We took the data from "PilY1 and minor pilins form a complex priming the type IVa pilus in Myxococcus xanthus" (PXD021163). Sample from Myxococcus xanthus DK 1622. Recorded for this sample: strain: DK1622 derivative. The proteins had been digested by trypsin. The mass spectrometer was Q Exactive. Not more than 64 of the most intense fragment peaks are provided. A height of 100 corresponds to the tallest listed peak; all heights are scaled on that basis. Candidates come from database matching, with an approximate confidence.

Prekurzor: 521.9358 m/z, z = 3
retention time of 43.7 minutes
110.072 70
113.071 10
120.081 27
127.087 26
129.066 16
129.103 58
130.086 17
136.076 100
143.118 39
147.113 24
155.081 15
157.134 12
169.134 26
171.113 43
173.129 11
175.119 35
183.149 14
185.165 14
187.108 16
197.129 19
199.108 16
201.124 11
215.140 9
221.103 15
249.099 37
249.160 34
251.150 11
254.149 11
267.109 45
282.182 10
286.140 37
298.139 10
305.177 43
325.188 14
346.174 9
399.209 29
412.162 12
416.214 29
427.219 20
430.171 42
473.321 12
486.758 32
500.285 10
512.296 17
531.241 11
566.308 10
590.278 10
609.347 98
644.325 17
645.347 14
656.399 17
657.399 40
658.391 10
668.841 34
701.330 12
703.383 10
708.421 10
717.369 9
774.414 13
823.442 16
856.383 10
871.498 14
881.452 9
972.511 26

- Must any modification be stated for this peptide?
  Nope.

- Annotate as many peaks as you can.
  175.119 y1; 399.209 y3; 512.296 y4; 609.347 y5; 305.177 y5^2; 708.421 y6; 823.442 y7; 267.109 b2; 430.171 b3; 856.383 b7; 249.099 b2-H2O; 412.162 b3-H2O; 427.219 int(PTLD); 110.072 H immonium; 136.076 Y immonium

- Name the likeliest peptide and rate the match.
  EHYPTLDVPLHSR, almost certain, 99%

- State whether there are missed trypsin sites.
  No.

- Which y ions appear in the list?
  y1, y3, y4, y5, y6 and y7.